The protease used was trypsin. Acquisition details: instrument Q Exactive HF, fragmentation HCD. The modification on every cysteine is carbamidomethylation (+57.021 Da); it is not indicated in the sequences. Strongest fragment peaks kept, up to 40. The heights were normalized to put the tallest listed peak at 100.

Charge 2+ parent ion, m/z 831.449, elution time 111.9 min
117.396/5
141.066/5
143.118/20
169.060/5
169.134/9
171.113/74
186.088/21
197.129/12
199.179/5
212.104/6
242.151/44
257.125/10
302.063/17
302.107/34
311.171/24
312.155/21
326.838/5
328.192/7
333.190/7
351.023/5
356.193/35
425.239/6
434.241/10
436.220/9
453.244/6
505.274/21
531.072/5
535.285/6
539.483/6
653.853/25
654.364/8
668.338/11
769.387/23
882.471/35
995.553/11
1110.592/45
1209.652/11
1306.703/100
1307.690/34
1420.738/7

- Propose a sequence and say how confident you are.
  VAANPVDILTYATWK
Assignment confidence: 0.99
Not ruled out: -

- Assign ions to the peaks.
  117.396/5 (unassigned)
141.066/5 (unassigned)
143.118/20 (a(2))
169.060/5 (unassigned)
169.134/9 (int. PV-28)
171.113/74 (b(2))
186.088/21 (int. AN)
197.129/12 (int. PV)
199.179/5 (unassigned)
212.104/6 (int. NP)
242.151/44 (b(3))
257.125/10 (int. AAN)
302.063/17 (unassigned)
302.107/34 (unassigned)
311.171/24 (int. NPV)
312.155/21 (int. PVD)
326.838/5 (unassigned)
328.192/7 (unassigned)
333.190/7 (y(2))
351.023/5 (unassigned)
356.193/35 (b(4))
425.239/6 (int. PVDI)
434.241/10 (y(3))
436.220/9 (b(5)-17)
453.244/6 (b(5))
505.274/21 (y(4))
531.072/5 (unassigned)
535.285/6 (b(6)-17)
539.483/6 (unassigned)
653.853/25 (y(11)^2)
654.364/8 (unassigned)
668.338/11 (y(5))
769.387/23 (y(6))
882.471/35 (y(7))
995.553/11 (y(8))
1110.592/45 (y(9))
1209.652/11 (y(10))
1306.703/100 (y(11))
1307.690/34 (unassigned)
1420.738/7 (y(12))

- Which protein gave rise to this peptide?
  L-lactate dehydrogenase (ldh, A0A3S6QTM8, Liquorilactobacillus nagelii), residues 121 to 135; the same sequence is also encoded elsewhere (other genes: 1).

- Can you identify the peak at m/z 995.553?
  It is y(8) at m/z 995.553: the last 8 residues (ILTYATWK), charge 1+.